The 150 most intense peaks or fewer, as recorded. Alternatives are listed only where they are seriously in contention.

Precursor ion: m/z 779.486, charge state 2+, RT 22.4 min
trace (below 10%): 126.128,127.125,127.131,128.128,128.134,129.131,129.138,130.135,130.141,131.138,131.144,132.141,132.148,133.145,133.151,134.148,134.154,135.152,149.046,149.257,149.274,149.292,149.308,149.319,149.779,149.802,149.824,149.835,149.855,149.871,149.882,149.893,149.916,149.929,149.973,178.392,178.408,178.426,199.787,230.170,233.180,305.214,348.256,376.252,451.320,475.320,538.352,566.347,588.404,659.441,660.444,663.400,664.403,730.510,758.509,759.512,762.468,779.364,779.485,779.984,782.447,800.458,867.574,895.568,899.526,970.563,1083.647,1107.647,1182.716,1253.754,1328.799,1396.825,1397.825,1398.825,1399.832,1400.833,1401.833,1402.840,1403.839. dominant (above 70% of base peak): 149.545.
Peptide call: [+304.2071]-AVLAVHPDK[+304.2071]
Confidence: very likely
Theoretical neutral mass: 1556.9536 Da | Explained intensity: 26% | Cleavages seen: 8 of 8 | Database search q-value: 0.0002 | Species: Homo sapiens | Observed mass: 1556.957 Da
Assigned peaks: p++ at 779.485 | y3 at 663.400 | b5 at 758.509 | b4 at 659.441 | b6 at 895.568 | y1 at 451.320 | y4 at 800.458 | b3 at 588.404 | b2 at 475.320 | p++ M+1 at 779.984 | reporter at 132.148 | reporter at 132.141 | reporter at 131.138 | reporter at 130.135 | reporter at 127.131 | reporter at 127.125 | reporter at 128.134 | reporter at 129.131 | reporter at 133.151 | b1 at 376.252 | reporter at 130.141 | reporter at 126.128 | reporter at 128.128 | reporter at 134.148 | reporter at 134.154 | reporter at 131.144 | reporter at 129.138 | reporter at 133.145 | y2 at 566.347 | reporter at 135.152 | y5 at 899.526 | a6 at 867.574 | y7 at 1083.647 | y3 M+1 at 664.403 | y6 at 970.563 | y4-H2O at 782.447 | b8 at 1107.647 | b5 M+1 at 759.512 | intact tag at 305.214 | y8 at 1182.716 | b4 M+1 at 660.444 | a5 at 730.510 | a1 at 348.256

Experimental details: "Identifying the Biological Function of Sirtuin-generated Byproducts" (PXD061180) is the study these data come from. The analysed material came from Homo sapiens. Sample details: strain: HCT116; material: cell lysate; extract: soluble fraction after 48-58 °C heat gradient; multiplexed treatments: water control, O-acetyl-ADP-ribose, ADP-ribose, nicotinamide, NAD, AMP (1 mM each). Digestion: trypsin. Instrument used: Orbitrap Fusion Lumos. Fragmentation used: HCD.